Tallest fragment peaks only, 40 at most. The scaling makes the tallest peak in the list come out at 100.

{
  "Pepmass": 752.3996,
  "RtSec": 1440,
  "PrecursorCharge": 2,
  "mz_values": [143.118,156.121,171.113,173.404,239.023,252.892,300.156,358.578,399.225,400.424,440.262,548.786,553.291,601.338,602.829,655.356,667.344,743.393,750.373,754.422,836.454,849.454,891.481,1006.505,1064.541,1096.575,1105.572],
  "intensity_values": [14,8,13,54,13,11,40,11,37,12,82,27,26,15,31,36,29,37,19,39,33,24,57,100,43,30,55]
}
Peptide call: GIEVVDHVTNPPAR [99%]
Modifications: none | Precursor error: +0.3 ppm | Backbone bonds with an ion: 8 of 13 | Protein: DNA topoisomerase 1 (topA, A0A0D8FUM1) | Protein positions: 489-502 | Taxon: Ferrimicrobium acidiphilum | Order not fixed by the main ion series: G1-I2, T9-N10, P11-R14
Fragment assignments: {"143.118": "a2", "171.113": "b2", "300.156": "b3", "399.225": "b4", "440.262": "y4", "553.291": "y10^2+", "602.829": "y11^2+", "655.356": "y6", "667.344": "y12^2+", "743.393": "prec-H2O^2+", "750.373": "b7", "754.422": "y7", "849.454": "b8", "891.481": "y8", "1006.505": "y9", "1064.541": "b10", "1105.572": "y10"}

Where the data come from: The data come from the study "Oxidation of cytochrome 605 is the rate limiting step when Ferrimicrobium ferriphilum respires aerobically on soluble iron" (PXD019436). Species: Ferrimicrobium acidiphilum DSM 19497. Conditions of this sample: strain: DSM 19497; material: cells. Proteolysis: trypsin. The instrument was Orbitrap Fusion, and the fragmentation method was HCD.